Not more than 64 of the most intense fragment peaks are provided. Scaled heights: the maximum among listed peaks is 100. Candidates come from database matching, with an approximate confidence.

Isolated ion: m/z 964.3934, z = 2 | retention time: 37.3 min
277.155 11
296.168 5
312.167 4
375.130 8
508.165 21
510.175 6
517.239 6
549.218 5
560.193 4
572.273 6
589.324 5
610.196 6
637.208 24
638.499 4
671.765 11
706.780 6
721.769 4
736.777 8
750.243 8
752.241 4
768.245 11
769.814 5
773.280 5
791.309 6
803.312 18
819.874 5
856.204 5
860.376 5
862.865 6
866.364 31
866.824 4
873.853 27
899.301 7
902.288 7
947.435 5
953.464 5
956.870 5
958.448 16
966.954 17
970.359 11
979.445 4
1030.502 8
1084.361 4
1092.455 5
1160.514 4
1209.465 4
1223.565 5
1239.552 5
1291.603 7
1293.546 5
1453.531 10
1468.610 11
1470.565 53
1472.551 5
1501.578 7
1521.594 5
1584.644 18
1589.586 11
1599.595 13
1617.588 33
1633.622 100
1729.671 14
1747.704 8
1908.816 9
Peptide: DDYNEMMANKEEYIY, confident, 99%
Mods: none
Error: +3.7 ppm
Share of listed intensity explained: 45%
Backbone bonds with an ion: 9 of 14
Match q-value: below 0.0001
Observed mass: 1926.772 Da
Residues whose order the peaks leave open: D1-N4, K10-E12
Assigned peaks:
277.155 11 y2-H2O
296.168 5 none
312.167 4 none
375.130 8 int(NEM)
508.165 21 b4
510.175 6 none
517.239 6 none
549.218 5 none
560.193 4 none
572.273 6 none
589.324 5 none
610.196 6 none
637.208 24 b5
638.499 4 none
671.765 11 none
706.780 6 none
721.769 4 none
736.777 8 none
750.243 8 b6-H2O
752.241 4 none
768.245 11 b6
769.814 5 none
773.280 5 none
791.309 6 none
803.312 18 none
819.874 5 none
856.204 5 none
860.376 5 none
862.865 6 none
866.364 31 none
866.824 4 none
873.853 27 b14 2+
899.301 7 b7
902.288 7 none
947.435 5 none
953.464 5 none
956.870 5 none
958.448 16 y7
966.954 17 none
970.359 11 none
979.445 4 none
1030.502 8 none
1084.361 4 b9
1092.455 5 none
1160.514 4 y9
1209.465 4 none
1223.565 5 none
1239.552 5 none
1291.603 7 none
1293.546 5 none
1453.531 10 b12-NH3
1468.610 11 none
1470.565 53 b12
1472.551 5 none
1501.578 7 none
1521.594 5 none
1584.644 18 none
1589.586 11 none
1599.595 13 none
1617.588 33 none
1633.622 100 b13
1729.671 14 b14-NH3
1747.704 8 none
1908.816 9 none

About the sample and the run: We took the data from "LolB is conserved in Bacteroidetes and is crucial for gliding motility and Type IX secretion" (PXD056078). Taxon: Flavobacterium johnsoniae. The digesting enzyme was trypsin. The measurements were made on timsTOF Pro.